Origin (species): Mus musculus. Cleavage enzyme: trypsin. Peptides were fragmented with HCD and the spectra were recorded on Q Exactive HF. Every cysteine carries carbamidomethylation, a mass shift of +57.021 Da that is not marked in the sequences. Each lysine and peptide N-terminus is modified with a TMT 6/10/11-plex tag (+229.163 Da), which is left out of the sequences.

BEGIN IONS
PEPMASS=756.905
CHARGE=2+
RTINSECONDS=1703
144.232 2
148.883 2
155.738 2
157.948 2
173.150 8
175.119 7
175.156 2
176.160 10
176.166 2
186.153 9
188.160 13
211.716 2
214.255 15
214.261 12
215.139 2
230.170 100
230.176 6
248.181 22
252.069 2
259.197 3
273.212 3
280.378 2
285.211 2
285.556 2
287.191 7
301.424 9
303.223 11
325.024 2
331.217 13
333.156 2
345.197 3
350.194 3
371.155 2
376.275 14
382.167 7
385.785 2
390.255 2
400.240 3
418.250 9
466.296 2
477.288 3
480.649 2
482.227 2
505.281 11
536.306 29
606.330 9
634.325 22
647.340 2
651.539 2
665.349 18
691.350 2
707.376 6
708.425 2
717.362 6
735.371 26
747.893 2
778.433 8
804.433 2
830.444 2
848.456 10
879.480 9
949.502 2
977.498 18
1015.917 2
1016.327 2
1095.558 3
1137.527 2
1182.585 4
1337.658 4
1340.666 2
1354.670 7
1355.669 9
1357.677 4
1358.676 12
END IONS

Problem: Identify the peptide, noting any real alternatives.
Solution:
#1 TSSETLECK	0.99

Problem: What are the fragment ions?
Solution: internal TL (215.139) | intact tag (230.170) | a(1) (303.223) | b(1) (331.217) | y(1) (376.275) | a(2) (390.255) | b(2)-H2O (400.240) | b(2) (418.250) | a(3) (477.288) | b(3) (505.281) | y(2) (536.306) | a(4) (606.330) | b(4) (634.325) | y(3)-H2O (647.340) | y(3) (665.349) | a(5) (707.376) | b(5)-H2O (717.362) | b(5) (735.371) | prec-H2O(2+) (747.893) | y(4) (778.433) | b(6)-H2O (830.444) | b(6) (848.456) | y(5) (879.480) | a(7) (949.502) | b(7) (977.498) | y(7) (1095.558) | b(8) (1137.527) | y(8) (1182.585)

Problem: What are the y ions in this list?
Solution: y1, y2, y3, y4, y5, y7 and y8.